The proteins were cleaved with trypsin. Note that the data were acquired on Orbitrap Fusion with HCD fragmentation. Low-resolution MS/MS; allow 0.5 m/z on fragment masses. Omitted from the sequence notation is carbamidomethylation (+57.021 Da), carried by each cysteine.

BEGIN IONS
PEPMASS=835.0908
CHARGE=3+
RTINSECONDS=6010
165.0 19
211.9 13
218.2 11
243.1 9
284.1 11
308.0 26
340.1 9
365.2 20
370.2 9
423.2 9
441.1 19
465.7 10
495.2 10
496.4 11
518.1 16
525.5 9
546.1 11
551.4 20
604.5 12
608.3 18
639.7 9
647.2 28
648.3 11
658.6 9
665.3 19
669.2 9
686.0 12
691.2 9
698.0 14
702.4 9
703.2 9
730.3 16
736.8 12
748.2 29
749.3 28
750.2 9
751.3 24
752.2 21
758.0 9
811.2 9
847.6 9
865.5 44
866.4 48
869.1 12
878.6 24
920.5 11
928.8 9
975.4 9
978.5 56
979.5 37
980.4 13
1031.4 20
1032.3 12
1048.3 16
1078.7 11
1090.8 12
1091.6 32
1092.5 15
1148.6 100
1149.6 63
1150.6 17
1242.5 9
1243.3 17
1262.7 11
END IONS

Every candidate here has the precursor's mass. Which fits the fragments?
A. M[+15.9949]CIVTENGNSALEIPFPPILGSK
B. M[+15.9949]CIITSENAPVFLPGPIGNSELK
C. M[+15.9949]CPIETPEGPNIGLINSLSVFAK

Candidate C, M[+15.9949]CPIETPEGPNIGLINSLSVFAK.

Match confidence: 0.99
Ion assignments:
* 1148.6 = y11
* 1149.6 = y11 iso1
* 978.5 = y9
* 865.5 = y8
* 979.5 = y9 iso1
* 1091.6 = y10
* 748.2 = b6
* 647.2 = b5
* 308.0 = b2
* 878.6 = y17^2
* 751.3 = y7
* 551.4 = y5
* 365.2 = y3
* 1031.4 = b9
* 518.1 = b4
* 1092.5 = y10 iso1
* 736.8 = y14^2
* 1032.3 = b9 iso1
* 648.3 = b5 iso1
* 218.2 = y2
* 1242.5 = b11
* 928.8 = y18^2